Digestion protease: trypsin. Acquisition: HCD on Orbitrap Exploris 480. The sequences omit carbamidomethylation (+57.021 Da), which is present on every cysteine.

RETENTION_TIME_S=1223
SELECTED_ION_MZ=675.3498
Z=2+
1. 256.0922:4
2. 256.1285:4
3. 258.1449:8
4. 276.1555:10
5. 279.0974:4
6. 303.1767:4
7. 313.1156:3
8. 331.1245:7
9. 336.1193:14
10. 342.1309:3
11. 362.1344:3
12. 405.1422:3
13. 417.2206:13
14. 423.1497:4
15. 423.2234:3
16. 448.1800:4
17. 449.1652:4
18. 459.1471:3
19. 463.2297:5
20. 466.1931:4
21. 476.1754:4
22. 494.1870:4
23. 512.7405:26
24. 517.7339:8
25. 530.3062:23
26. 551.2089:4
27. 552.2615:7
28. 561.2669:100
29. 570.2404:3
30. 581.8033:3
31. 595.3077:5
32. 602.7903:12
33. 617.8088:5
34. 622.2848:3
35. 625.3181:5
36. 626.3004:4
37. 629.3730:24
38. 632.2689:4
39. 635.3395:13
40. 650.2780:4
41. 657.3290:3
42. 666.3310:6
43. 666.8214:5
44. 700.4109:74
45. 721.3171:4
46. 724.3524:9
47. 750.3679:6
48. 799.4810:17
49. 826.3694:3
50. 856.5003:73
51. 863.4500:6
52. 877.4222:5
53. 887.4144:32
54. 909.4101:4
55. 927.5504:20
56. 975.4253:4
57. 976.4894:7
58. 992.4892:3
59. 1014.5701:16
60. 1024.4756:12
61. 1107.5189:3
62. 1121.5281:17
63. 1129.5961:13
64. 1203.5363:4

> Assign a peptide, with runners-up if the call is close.
GYDSAGVAVLNQR - fairly high

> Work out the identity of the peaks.
303.1767 (y2) | 417.2206 (y3) | 530.3062 (y4) | 629.3730 (y5) | 700.4109 (y6) | 799.4810 (y7) | 856.5003 (y8) | 1014.5701 (y10) | 1129.5961 (y11) | 336.1193 (b3) | 423.1497 (b4) | 494.1870 (b5) | 551.2089 (b6) | 650.2780 (b7) | 721.3171 (b8) | 405.1422 (b4-H2O) | 476.1754 (b5-H2O) | 632.2689 (b7-H2O) | 466.1931 (a5) | 622.2848 (a7) | 279.0974 (int. YD) | 331.1245 (int. DSAG)
Likely interfering peptide: DLPHYEATFEK (2+), giving 276.1555 (y2) | 423.2234 (y3) | 463.2297 (b4) | 595.3077 (y5) | 724.3524 (y6) | 826.3694 (b7) | 887.4144 (y7) | 1024.4756 (y8) | 1121.5281 (y9) | 1203.5363 (b10)